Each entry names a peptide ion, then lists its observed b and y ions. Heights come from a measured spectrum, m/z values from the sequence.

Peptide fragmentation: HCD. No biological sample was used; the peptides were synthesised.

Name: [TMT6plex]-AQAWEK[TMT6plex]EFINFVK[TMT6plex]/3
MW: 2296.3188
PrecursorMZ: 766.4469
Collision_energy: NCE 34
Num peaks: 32
301.207 52 b1
376.276 100 y1
429.266 52 b2
475.344 50 y2
500.303 44 b3
586.845 33 b6(2+)
622.413 45 y3
651.366 96 b7(2+)
686.382 23 b4
724.901 96 b8(2+)
736.456 87 y4
741.958 34 y8(2+)
781.443 58 b9(2+)
806.479 20 y9(2+)
815.425 41 b5
838.464 83 b10(2+)
849.540 39 y5
899.519 25 y10(2+)
911.998 51 b11(2+)
935.037 27 y11(2+)
961.532 28 b12(2+)
996.608 37 y6
999.067 27 y12(2+)
1125.651 22 y7
1172.683 4 b6
1301.725 8 b7
1448.794 7 b8
1482.908 4 y8
1561.878 4 b9
1611.951 3 y9
1675.921 5 b10
1822.989 3 b11

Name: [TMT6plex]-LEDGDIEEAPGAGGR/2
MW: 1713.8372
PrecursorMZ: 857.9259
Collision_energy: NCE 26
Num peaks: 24
175.119 8 y1
289.162 4 y3
343.254 24 b1
360.199 3 y4
417.220 2 y5
472.297 22 b2
514.273 28 y6
585.310 55 y7
587.324 100 b3
644.345 3 b4
714.353 25 y8
759.372 74 b5
843.396 10 y9
872.456 11 b6
956.480 74 y10
1001.499 22 b7
1071.506 2 y11
1128.528 87 y12
1130.542 48 b8
1201.579 45 b9
1243.555 18 y13
1355.653 3 b11
1372.598 23 y14
1426.690 5 b12

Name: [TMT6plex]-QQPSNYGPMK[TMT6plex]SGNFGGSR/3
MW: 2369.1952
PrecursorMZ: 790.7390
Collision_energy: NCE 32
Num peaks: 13
175.119 33 y1
358.229 83 b1
486.287 100 b2
683.859 33 y11(2+)
712.369 50 y12(2+)
781.359 33 y8
784.415 50 b5
793.901 17 y13(2+)
795.429 33 b10(2+)
942.965 100 y16(2+)
1004.500 17 b7
1006.994 17 y17(2+)
1098.549 33 b17(2+)

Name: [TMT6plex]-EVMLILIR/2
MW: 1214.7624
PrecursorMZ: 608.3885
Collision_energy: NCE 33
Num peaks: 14
175.119 100 y1
288.203 6 y2
359.213 34 b1
401.287 6 y3
458.281 17 b2
514.371 5 y4
589.322 24 b3
627.455 8 y5
702.406 51 b4
758.496 13 y6
815.490 60 b5
857.564 19 y7
928.574 43 b6
1041.658 11 b7

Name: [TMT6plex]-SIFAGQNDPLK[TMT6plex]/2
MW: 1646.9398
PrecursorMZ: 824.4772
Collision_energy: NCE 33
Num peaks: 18
317.202 15 b1
376.276 26 y1
430.286 20 b2
489.360 2 y2
577.355 16 b3
586.413 100 y3
648.392 14 b4
701.440 4 y4
705.413 5 b5
833.472 6 b6
943.541 1 y6
947.515 4 b7
1000.562 8 y7
1062.542 42 b8
1071.600 6 y8
1218.668 6 y9
1272.679 3 b10
1331.752 2 y10

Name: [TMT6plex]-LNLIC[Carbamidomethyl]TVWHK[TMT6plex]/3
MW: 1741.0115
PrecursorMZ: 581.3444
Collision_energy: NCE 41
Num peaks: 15
257.171 40 y2(2+)
343.254 10 b1
350.211 6 y3(2+)
376.276 82 y1
457.297 52 b2
513.335 73 y2
570.381 100 b3
683.465 45 b4
699.414 32 y3
798.482 5 y4
843.496 22 b5
899.530 4 y5
944.544 16 b6
1043.612 5 b7
1059.561 3 y6

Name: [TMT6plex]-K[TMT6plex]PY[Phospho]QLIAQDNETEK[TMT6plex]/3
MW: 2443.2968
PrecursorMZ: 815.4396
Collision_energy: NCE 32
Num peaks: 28
294.218 44 b1(2+)
376.276 32 y1
464.259 3 b3(2+)
505.318 22 y2
528.288 24 b4(2+)
546.772 4 y7(2+)
584.830 80 b5(2+)
587.428 44 b1
606.366 36 y3
638.833 2 y9(2+)
641.372 100 b6(2+)
676.891 60 b7(2+)
735.409 15 y4
740.920 27 b8(2+)
798.434 37 b9(2+)
849.452 30 y5
855.455 9 b10(2+)
919.976 10 b11(2+)
929.445 6 y13(2+)
964.478 29 y6
1055.569 2 b4
1092.537 16 y7
1163.574 33 y8
1168.653 5 b5
1276.658 5 y9
1281.737 7 b6
1352.774 5 b7
1857.883 3 y13

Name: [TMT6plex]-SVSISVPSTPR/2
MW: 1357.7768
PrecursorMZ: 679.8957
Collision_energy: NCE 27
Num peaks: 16
175.119 59 y1
272.172 47 y2
317.202 80 b1
416.271 74 b2
503.303 44 b3
557.304 85 y5
616.387 46 b4
656.373 44 y6
703.419 64 b5
743.405 57 y7
802.487 100 b6
856.489 19 y8
943.521 54 y9
986.572 10 b8
1042.589 32 y10
1087.620 19 b9

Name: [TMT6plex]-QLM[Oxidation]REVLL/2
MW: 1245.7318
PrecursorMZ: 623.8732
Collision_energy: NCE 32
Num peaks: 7
245.186 33 y2
358.229 50 b1
387.728 17 b4(2+)
452.250 33 b5(2+)
471.313 17 b2
501.784 50 b6(2+)
558.326 100 b7(2+)

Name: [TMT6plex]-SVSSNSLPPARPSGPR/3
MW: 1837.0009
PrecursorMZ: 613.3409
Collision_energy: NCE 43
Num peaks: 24
175.119 35 y1
272.172 8 y2
317.202 49 b1
329.193 8 y3
416.271 49 b2
419.238 13 y8(2+)
467.764 67 y9(2+)
503.303 48 b3
513.278 71 y5
524.307 8 y10(2+)
567.823 5 y11(2+)
590.335 54 b4
624.844 5 y12(2+)
668.360 5 y13(2+)
704.378 100 b5
711.876 12 y14(2+)
740.416 2 y7
761.410 24 y15(2+)
791.410 93 b6
832.452 11 b15(2+)
837.469 15 y8
904.494 20 b7
934.522 32 y9
1248.681 4 y12

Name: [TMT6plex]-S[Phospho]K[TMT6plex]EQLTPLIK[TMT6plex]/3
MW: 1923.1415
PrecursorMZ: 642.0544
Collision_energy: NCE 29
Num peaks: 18
350.252 21 y4(2+)
376.276 27 y1
377.717 4 b2(2+)
397.169 5 b1
400.776 3 y5(2+)
442.238 14 b3(2+)
489.360 20 y2
506.267 23 b4(2+)
562.810 36 b5(2+)
602.444 5 y3
613.333 35 b6(2+)
699.497 100 y4
718.402 6 b8(2+)
764.497 11 y9(2+)
774.944 4 b9(2+)
800.544 20 y5
913.628 6 y6
1041.687 3 y7